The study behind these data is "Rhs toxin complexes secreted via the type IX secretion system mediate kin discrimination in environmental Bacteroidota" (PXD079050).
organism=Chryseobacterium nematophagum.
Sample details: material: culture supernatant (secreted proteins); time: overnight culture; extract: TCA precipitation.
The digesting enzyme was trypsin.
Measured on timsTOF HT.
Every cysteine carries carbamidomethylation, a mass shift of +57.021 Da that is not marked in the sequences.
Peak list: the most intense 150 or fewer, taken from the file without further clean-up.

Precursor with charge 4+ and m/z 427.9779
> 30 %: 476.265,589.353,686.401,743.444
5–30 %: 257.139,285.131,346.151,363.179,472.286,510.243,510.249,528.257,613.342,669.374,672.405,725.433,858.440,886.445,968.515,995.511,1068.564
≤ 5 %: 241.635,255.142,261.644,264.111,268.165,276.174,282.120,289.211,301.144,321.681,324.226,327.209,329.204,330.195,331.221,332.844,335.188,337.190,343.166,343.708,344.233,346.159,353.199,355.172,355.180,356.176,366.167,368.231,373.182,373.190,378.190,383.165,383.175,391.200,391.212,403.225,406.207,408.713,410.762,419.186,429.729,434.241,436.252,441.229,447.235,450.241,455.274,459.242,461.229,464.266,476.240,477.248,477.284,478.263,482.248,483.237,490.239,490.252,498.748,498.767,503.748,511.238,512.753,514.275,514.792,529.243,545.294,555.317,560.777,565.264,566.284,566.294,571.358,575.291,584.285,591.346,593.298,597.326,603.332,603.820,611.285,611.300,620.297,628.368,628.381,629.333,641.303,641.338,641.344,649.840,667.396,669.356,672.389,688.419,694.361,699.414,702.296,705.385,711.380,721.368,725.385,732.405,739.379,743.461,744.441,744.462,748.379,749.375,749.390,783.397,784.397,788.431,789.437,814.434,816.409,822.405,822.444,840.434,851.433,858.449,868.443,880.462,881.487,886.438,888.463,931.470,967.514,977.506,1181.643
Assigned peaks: 363.179 y3, 476.265 y4, 589.353 y5, 686.401 y6, 343.708 y6++, 967.514 y9, 1068.564 y10, 1181.643 y11, 285.131 b2, 528.257 b4, 641.338 b5, 886.445 b8, 560.777 b10++, 739.379 b13++, 346.151 y3-NH3, 459.242 y4-NH3, 669.374 y6-NH3, 335.188 y6-NH3++, 510.249 b4-H2O, 511.238 b4-NH3, 406.207 b7-H2O++, 868.443 b8-H2O, 503.748 b9-NH3++, 257.139 a2, 613.342 a5, 858.449 a8, 264.111 SGH-H2O internal, 282.120 SGH internal, 324.226 PII internal, 383.165 TSGH internal, 391.200 FKD internal
Interpretation: HFKDLTSGHPIIMGR
Estimated probability: 0.99
Elemental formula: C76H121N23O20S
Theoretical neutral mass: 1707.8879 Da
Precursor mass error: -3.2 ppm
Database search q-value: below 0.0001
Stretches of unproven order: H1-F2, K3-D4, S7-G8, G14-R15